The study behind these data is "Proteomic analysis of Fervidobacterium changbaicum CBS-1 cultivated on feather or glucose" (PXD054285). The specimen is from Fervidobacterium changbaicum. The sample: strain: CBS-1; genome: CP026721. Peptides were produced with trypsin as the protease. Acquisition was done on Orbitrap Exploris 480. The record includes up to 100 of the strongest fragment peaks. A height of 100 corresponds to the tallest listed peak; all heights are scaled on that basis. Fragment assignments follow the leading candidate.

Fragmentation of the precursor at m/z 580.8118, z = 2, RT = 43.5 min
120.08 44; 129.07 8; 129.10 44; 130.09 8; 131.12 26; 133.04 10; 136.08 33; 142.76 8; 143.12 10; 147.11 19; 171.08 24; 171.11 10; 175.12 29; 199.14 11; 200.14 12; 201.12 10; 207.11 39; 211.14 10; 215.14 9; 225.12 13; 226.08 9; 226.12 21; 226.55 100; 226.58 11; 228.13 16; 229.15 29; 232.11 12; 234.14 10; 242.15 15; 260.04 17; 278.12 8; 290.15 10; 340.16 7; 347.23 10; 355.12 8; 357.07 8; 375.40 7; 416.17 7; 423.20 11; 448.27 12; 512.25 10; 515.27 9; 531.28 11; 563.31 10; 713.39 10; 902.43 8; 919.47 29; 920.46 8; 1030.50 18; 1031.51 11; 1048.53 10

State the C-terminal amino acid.
Lysine, K.

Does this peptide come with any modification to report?
None.

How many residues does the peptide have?
10 residues in total.

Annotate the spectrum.
y1-H2O = 129.10; y1-NH3 = 130.09; y1 = 147.11; b2-NH3 = 225.12; y2 = 234.14; b2 = 242.15; y3 = 347.23; y4 = 448.27; y9-H2O 2+ = 515.27; y5 = 563.31; y8 = 919.47; y9-NH3 = 1030.50

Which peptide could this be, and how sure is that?
IQNELDTLSK
Conf.: 0.99
Runners-up: n/a

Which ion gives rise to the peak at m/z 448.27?
mz=448.27; ion=y4; description=the last 4 residues (TLSK), charge 1+

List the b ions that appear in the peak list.
b2.

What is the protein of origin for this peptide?
SLH domain-containing protein (CBS1_02230, A0ABX5QR12), residues 335 to 344.

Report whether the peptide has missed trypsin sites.
Missed sites: 0.